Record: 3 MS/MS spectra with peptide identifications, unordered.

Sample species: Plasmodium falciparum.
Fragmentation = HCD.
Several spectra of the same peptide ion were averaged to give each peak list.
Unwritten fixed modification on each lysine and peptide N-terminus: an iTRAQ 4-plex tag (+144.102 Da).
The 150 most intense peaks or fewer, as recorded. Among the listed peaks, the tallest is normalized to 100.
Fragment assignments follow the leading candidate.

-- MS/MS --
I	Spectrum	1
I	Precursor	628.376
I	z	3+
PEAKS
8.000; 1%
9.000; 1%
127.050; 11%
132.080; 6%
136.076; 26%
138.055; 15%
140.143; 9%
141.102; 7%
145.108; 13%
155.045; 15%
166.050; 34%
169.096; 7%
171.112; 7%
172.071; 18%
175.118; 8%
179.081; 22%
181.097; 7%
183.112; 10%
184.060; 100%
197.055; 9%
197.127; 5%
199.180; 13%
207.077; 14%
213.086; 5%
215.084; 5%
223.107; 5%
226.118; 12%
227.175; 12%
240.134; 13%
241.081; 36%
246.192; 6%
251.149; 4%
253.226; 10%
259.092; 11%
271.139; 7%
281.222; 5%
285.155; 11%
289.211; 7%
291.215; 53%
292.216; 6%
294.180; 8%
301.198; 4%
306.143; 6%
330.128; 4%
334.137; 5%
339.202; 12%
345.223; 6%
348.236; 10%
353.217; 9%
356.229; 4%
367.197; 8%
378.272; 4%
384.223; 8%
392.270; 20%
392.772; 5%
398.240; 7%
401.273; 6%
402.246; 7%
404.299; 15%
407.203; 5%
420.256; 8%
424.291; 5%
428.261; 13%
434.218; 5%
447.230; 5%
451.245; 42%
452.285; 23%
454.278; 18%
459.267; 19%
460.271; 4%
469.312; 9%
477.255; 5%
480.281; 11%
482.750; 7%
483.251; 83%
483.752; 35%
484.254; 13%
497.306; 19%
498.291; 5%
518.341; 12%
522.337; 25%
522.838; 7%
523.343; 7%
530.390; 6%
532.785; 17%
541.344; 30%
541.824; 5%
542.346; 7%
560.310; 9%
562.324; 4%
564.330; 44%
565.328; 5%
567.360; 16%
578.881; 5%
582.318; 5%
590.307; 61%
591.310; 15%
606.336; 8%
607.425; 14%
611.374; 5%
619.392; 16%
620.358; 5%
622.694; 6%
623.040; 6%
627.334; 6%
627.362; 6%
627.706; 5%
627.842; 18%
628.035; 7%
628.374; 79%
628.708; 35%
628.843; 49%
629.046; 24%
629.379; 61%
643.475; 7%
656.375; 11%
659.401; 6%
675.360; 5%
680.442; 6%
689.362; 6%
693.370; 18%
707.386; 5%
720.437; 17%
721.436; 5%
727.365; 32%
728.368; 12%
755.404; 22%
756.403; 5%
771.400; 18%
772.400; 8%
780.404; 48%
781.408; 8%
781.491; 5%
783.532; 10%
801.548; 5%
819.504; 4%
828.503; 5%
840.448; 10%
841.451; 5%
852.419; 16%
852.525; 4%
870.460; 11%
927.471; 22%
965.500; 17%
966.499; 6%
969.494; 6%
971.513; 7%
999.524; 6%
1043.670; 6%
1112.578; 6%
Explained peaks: y1 (175.118), y3 (345.223), y4 (459.267), y5 (590.307), y6 (727.365), y7 (840.448), y8 (969.494), b2 (530.390), b3 (643.475), b5 (801.548), b5^2 (401.273), b7 (1043.670), b7^2 (522.337), b8^2 (578.881), y9-18^2 (532.785), b5-18 (783.532), b5-18^2 (392.270), parent-17^3 (622.694), parent^3 (628.374), intact tag (145.108), b5-18^2 13C (392.772), y4 13C (460.271), b7^2 13C (522.838), b7^2 13C2 (523.343), y5 13C (591.310), parent^3 13C (628.708), parent^3 13C2 (629.046), y6 13C (728.368), y7 13C (841.451)
Peptide matches: {"KILGTLELHMNGLR": "confident, 99%"}

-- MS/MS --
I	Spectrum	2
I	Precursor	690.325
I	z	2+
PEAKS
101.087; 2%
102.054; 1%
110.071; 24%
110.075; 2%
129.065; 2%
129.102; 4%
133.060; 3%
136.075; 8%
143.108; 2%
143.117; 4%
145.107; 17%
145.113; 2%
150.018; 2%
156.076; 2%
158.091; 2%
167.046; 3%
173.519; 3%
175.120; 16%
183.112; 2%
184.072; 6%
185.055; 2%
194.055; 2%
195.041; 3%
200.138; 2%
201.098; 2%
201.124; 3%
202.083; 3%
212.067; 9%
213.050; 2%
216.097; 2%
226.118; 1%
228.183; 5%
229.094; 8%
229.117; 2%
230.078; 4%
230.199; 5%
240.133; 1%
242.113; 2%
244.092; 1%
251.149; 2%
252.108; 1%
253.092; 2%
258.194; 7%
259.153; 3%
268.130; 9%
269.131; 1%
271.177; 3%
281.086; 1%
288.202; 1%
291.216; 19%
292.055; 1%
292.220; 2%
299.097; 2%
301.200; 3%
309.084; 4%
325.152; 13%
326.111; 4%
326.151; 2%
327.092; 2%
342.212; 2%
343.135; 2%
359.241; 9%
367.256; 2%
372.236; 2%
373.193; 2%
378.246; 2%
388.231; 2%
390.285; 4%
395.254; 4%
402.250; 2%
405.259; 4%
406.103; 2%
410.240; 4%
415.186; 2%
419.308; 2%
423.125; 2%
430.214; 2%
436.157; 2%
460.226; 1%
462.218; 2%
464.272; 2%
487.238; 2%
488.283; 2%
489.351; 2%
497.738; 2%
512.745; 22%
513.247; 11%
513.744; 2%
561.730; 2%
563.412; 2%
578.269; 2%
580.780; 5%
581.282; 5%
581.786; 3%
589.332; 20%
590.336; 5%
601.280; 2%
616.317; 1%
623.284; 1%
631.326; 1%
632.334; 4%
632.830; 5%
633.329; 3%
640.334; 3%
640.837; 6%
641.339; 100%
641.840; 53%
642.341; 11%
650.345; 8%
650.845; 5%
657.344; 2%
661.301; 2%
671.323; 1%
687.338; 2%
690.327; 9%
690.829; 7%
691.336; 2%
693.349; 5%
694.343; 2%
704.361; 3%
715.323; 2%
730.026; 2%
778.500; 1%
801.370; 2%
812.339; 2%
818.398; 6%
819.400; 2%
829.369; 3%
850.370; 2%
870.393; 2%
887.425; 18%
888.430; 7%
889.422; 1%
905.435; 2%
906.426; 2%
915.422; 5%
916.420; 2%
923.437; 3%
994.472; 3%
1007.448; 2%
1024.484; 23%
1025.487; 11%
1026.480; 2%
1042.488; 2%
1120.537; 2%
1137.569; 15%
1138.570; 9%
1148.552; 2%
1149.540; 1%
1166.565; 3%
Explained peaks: y1 (175.120), y2 (288.202), y3 (359.241), y4 (488.283), y5 (589.332), y6 (704.361), y7 (818.398), y9^2 (561.730), b1 (258.194), b2 (395.254), y1-17 (158.091), y2-17 (271.177), y3-17 (342.212), y6-17 (687.338), y7-17 (801.370), y8-98 (887.425), y9-98 (1024.484), y9-98^2 (512.745), b3-98 (464.272), b5-98 (693.349), b7-98 (923.437), b7-98^2 (462.218), b8-98 (994.472), b8-98^2 (497.738), a1 (230.199), a2 (367.256), parent-98^2 (641.339), parent^2 (690.327), int. ND-28 (202.083), int. ND (230.078), E immonium (102.054), H immonium (110.071), intact tag (145.107), y9-98^2 13C (513.247), y9-98^2 13C2 (513.744), y5 13C (590.336), parent-98^2 13C (641.840), parent-98^2 13C2 (642.341), parent^2 13C (690.829), parent^2 13C2 (691.336), b5-98 13C (694.343), y7 13C (819.400), y8-98 13C (888.430), y8-98 13C2 (889.422), y9-98 13C (1025.487), y9-98 13C2 (1026.480)
Peptide matches: {"LHS[+79.9663]NDTEALR": "confident, 99%"}

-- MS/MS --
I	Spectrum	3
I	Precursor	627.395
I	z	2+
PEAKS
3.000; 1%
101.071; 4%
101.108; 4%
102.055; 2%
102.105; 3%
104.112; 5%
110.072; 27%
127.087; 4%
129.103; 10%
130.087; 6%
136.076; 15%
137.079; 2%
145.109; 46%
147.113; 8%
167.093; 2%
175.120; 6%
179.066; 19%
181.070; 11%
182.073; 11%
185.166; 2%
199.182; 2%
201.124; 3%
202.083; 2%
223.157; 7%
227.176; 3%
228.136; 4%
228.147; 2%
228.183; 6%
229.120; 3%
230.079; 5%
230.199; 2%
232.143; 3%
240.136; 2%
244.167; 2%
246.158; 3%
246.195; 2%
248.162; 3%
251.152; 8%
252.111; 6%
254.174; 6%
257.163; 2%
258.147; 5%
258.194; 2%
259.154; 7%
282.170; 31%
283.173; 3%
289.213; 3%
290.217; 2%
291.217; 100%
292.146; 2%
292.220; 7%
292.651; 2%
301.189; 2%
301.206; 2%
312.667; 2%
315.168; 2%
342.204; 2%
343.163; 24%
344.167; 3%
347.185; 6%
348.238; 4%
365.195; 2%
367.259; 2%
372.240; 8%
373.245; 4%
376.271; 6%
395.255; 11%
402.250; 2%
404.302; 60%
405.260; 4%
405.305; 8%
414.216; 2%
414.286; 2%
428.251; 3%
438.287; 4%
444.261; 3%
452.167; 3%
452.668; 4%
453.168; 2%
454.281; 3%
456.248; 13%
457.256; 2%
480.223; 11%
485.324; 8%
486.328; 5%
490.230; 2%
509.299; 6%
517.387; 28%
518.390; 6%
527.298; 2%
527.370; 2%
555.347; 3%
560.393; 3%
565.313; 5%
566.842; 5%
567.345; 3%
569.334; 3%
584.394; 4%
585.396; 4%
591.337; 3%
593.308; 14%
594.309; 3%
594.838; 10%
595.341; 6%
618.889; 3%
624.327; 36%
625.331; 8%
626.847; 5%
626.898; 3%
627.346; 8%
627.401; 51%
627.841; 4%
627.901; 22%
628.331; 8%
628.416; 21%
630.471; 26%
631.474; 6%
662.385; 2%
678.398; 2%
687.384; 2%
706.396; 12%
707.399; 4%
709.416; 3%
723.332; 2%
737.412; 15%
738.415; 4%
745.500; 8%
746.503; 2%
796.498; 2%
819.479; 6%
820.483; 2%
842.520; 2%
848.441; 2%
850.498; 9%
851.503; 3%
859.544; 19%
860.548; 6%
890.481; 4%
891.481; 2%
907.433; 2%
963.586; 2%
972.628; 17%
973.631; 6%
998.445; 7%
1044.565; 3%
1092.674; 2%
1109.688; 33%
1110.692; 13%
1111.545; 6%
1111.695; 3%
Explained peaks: y1 (291.217), y2 (404.302), y3 (517.387), y4 (630.471), y5 (745.500), y6 (859.544), y7 (972.628), b1 (282.170), b2 (395.255), b3 (509.299), b4 (624.327), b4^2 (312.667), b5 (737.412), b6 (850.498), b7 (963.586), y6-17 (842.520), a1 (254.174), a2 (367.259), a5 (709.416), parent-17^2 (618.889), parent^2 (627.401), int. II-28 (199.182), int. DI-28 (201.124), int. ND-28 (202.083), int. II (227.176), int. IN (228.136), int. DI (229.120), int. ND (230.079), int. DII (342.204), int. IND (343.163), int. INDI (456.248), H immonium (110.072), intact tag (145.109), b1 13C (283.173), y1 13C (292.220), int. IND 13C (344.167), y2 13C (405.305), int. INDI 13C (457.256), y3 13C (518.390), b4 13C (625.331), parent^2 13C (627.901), y4 13C (631.474), b5 13C (738.415), y5 13C (746.503), b6 13C (851.503), y6 13C (860.548), y7 13C (973.631)
Peptide matches: {"HINDIIIK": "confident, 99%"}